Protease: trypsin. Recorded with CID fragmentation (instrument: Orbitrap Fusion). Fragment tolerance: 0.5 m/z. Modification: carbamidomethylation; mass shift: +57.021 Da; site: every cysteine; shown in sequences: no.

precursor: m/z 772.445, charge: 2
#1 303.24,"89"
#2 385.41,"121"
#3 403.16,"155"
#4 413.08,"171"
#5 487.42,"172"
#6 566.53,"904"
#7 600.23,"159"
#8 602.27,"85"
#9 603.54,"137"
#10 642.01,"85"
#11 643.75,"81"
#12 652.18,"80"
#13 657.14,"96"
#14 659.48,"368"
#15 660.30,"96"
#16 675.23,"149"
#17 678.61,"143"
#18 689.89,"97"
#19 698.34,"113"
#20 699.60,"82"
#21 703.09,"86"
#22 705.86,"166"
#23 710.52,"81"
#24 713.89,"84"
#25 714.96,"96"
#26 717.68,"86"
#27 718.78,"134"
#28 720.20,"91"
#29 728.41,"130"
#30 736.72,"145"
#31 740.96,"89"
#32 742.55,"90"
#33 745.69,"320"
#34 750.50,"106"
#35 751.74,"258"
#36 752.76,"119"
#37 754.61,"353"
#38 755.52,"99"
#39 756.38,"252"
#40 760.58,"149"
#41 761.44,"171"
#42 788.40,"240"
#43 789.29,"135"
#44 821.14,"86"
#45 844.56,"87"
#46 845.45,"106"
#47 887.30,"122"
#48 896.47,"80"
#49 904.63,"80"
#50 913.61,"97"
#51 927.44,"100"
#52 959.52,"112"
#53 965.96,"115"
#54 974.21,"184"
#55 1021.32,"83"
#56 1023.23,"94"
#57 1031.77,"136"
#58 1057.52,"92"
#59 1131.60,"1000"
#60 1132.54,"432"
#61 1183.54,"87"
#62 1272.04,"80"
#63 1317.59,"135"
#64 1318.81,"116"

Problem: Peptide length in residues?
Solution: It contains 13 residues.

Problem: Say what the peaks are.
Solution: 303.24 = y2; 413.08 = b4; 487.42 = y4; 566.53 = y9^2; 602.27 = y5; 659.48 = y11^2; 728.41 = a7; 756.38 = b7; 788.40 = y6; 789.29 = y6 isotope; 1057.52 = b9; 1131.60 = y9; 1132.54 = y9 isotope; 1317.59 = y11

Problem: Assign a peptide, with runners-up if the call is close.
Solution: LLGEPFVWDALKR
Reliability: confident, 99%

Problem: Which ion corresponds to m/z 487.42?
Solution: m/z 487.42 is due to y4, that is, the last 4 residues (ALKR), charge 1+.

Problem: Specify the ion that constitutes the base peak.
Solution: m/z 1131.60 is assigned as y9, that is, the last 9 residues (PFVWDALKR), charge 1+.

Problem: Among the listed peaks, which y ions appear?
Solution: y2, y4, y5, y6, y9 and y11.

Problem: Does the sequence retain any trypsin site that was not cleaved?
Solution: Cleavage was missed after K12, for a total of 1.